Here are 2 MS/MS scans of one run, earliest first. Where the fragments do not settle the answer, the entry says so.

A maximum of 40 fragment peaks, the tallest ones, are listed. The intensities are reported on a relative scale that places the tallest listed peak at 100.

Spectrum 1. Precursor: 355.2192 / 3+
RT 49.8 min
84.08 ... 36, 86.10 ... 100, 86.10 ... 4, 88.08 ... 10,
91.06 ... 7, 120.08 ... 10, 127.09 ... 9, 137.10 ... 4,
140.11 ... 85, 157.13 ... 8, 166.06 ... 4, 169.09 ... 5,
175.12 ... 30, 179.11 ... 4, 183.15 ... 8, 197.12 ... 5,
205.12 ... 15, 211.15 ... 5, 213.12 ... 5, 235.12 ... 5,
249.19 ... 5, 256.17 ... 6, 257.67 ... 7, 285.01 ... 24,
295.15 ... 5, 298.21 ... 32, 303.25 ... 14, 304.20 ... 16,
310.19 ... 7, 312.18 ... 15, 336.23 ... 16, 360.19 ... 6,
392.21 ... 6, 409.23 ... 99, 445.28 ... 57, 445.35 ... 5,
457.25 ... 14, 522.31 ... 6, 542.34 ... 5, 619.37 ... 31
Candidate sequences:
1) IK(prop)FPLPHR (confidence 85%)
2) something unlisted (confidence 15%)
Precursor mass error: +1.8 ppm; Cleavages seen: 6 of 7; Observed mass: 1062.636 Da
Labelled peaks: 175.12 y1, 312.18 y2, 409.23 y3, 205.12 y3 2+, 522.31 y4, 619.37 y5, 310.19 y5 2+, 298.21 b2, 445.28 b3, 542.34 b4, 295.15 y2-NH3, 392.21 y3-NH3, 183.15 PL-CO internal, 211.15 PL internal, 235.12 PH internal, 86.10 immonium L/I, 120.08 immonium F

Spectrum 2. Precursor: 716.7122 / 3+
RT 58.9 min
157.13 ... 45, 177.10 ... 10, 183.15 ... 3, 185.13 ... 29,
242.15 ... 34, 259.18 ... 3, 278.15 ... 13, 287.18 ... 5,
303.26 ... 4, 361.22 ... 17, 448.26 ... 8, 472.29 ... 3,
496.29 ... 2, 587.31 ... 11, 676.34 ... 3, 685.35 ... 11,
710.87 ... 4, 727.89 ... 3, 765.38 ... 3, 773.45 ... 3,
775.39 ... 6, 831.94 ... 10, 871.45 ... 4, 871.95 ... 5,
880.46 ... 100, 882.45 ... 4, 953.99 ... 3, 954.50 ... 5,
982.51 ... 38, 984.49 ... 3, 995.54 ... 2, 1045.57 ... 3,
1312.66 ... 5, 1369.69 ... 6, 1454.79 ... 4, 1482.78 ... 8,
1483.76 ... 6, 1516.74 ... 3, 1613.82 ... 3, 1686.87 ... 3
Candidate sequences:
1) ALGFPLERPK(prop)SMSTEGLMK (confidence 80%)
2) something unlisted (confidence 20%)
Observed mass: 2147.115 Da
Labelled peaks: 278.15 y2, 448.26 y4, 765.38 y7, 710.87 y12 2+, 775.39 y13 2+, 831.94 y14 2+, 880.46 y15 2+, 953.99 y16 2+, 982.51 y17 2+, 185.13 b2, 242.15 b3, 871.45 y15-H2O 2+, 871.95 y15-NH3 2+, 157.13 a2, 496.29 PLER internal, 954.50 y16 2+ isotope

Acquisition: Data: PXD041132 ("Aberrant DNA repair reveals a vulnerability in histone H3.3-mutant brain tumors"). Sample from Homo sapiens. The study asks how pediatric glioma histone H3.3 mutations (K27M, G34R, G34V) affect histone modifications alongside aberrant DNA repair. U2OS cells expressing SNAP-tagged wild-type or mutant H3.3 were extracted, and histone bands were profiled for post-translational modifications by label-free LC-MS/MS, with solvent blanks included. Experimental condition: strain: U2OS; material: cells (histone gel bands from total extract). Enzyme: trypsin. Setup: Q Exactive HF, HCD.